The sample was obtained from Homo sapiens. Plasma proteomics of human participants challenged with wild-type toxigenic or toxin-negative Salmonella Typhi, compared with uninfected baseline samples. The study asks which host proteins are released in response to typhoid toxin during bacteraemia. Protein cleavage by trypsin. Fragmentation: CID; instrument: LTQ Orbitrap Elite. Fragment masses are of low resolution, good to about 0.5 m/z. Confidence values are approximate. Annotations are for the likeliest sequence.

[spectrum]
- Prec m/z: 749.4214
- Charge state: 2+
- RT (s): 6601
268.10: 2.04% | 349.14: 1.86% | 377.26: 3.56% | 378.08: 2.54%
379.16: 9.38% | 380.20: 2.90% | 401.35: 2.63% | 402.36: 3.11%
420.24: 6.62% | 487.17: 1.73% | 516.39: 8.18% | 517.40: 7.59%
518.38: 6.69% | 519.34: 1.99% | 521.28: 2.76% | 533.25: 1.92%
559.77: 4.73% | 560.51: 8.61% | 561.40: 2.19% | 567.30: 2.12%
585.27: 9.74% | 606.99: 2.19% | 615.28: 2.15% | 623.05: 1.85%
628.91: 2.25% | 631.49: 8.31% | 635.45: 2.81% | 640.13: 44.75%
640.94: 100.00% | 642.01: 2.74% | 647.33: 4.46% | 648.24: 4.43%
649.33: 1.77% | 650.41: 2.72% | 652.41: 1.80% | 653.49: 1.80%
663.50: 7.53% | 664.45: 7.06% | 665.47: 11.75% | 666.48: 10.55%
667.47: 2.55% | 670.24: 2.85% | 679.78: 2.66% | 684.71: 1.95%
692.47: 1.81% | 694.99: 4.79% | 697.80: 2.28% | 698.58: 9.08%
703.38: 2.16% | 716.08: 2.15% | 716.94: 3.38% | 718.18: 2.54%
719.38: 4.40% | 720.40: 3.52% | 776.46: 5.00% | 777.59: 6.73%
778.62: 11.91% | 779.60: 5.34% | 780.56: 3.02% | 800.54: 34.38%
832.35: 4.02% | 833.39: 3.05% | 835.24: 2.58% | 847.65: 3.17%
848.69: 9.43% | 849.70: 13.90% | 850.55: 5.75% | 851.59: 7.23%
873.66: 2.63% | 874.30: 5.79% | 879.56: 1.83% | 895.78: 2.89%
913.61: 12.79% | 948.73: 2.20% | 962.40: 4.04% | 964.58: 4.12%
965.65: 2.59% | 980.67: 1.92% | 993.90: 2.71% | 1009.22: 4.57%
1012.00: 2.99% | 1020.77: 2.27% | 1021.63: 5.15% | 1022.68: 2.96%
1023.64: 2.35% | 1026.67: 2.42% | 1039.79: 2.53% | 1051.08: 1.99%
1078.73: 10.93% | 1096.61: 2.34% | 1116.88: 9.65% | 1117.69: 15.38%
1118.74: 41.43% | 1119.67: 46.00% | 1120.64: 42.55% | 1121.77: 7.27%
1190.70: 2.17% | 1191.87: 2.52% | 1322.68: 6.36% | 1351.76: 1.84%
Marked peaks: 420.24 y3 +IC(+57.02)K, 800.54 y7, 913.61 y8 +I, 1026.67 y9 +L, 585.27 b6, 698.58 b7 +I, 1078.73 b11, 1191.87 b12 +I, 1351.76 b13 +C(+57.02), 402.36 y3-18, 516.39 y4-17, 567.30 b6-18
Possible sequences:
#1 (+27.99)-DIASGLIGPLIIC(+57.02)K (30%)
#2 DIAS(+27.99)GLIGPLIIC(+57.02)K (10%)